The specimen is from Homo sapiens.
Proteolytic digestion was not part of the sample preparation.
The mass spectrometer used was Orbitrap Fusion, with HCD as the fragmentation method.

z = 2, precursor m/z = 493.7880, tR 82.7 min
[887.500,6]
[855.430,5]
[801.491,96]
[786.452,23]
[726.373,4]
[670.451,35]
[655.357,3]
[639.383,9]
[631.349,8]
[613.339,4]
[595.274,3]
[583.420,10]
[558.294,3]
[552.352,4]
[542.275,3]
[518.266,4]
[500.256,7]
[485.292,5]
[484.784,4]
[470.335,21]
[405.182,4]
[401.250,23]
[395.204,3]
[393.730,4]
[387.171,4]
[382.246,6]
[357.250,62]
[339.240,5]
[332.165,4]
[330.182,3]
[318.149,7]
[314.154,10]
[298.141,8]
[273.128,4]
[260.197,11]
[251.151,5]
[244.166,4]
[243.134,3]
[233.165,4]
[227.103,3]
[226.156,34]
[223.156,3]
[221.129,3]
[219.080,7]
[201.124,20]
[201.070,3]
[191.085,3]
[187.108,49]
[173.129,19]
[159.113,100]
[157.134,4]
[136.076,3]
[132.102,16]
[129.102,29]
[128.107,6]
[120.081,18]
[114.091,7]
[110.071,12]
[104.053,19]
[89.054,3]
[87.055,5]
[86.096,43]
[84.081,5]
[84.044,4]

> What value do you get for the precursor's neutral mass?
That works out to 985.561 Da: (m/z − 1.00728) × 2.

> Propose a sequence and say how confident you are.
VTFSGIHLL [99%]

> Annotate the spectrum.
86.096 Imm-L/I; 110.071 Imm-H; 114.091 y1-H2O; 120.081 Imm-F; 132.102 y1; 173.129 a2; 201.124 b2; 330.182 b3-H2O; 382.246 y3; 393.730 y7++; 395.204 internal-SGIH; 484.784 precursor-H2O++; 552.352 y5; 639.383 y6; 786.452 y7; 887.500 y8
Likely co-fragmented peptide: SVMSILPKI, charge 2, m/z 494.30; its peaks: 187.108 b2; 260.197 y2; 318.149 b3; 357.250 y3; 405.182 b4; 470.335 y4; 518.266 b5; 583.420 y5; 631.349 b6; 670.451 y6; 801.491 y7